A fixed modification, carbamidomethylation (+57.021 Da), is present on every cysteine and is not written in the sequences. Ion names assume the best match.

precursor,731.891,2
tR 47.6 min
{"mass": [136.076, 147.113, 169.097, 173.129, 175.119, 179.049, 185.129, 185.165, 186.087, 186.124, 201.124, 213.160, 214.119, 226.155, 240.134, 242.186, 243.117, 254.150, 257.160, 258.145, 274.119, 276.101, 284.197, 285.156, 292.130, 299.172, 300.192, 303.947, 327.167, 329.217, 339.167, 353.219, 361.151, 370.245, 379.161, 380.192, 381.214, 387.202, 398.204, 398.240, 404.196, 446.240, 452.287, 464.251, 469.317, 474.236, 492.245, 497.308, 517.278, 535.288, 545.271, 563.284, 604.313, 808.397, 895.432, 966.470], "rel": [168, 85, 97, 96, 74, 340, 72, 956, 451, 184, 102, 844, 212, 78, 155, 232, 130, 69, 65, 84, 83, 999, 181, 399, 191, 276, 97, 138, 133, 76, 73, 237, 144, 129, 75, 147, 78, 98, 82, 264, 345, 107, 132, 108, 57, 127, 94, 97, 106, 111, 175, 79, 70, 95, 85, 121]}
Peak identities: 173.13 internal-SL-CO | 179.05 y1 | 185.13 internal-LA | 185.17 a2 | 186.09 internal-AN | 186.12 internal-NV-CO | 201.12 internal-SL | 213.16 b2 | 214.12 internal-NV | 226.16 internal-KP | 240.13 internal-VAS-H2O | 242.19 internal-LK | 258.15 internal-VAS | 274.12 internal-SGF-H2O | 276.10 y2 | 284.20 b3 | 285.16 internal-ANV | 292.13 internal-SGF | 299.17 internal-LAN | 329.22 internal-SLK | 370.25 a4 | 379.16 internal-SGFS | 381.21 b4-NH3 | 398.24 b4 | 404.20 y3 | 469.32 a5 | 497.31 b5 | 517.28 y4 | 604.31 y5 | 808.40 y7 | 895.43 y8 | 966.47 y9
Putative peptide: VLANVASGFSLKPC 99%
Modifications: only the fixed ones | Elemental formula: C65H107N17O19S | Intensity explained: 73% | Cleavages seen: 11 of 13 | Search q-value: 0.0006 | Protein: Kallikrein B1 (KLKB1, A0A5F5PM23) | Taxon: Equus caballus | Observed mass: 1461.767 Da | Termini: one end was not made by the enzyme | Order not shown by the fragments: V1-L2, G8-F9

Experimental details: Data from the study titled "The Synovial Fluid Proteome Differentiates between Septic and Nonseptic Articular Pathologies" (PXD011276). Sample organism: Equus caballus. Sample details: material: synovial fluid; health: osteochondrosis; extract: ProteoMiner low-abundance protein enrichment, on-bead tryptic digest. The peptides result from digestion with trypsin. What were the spectra measured on? Q Exactive.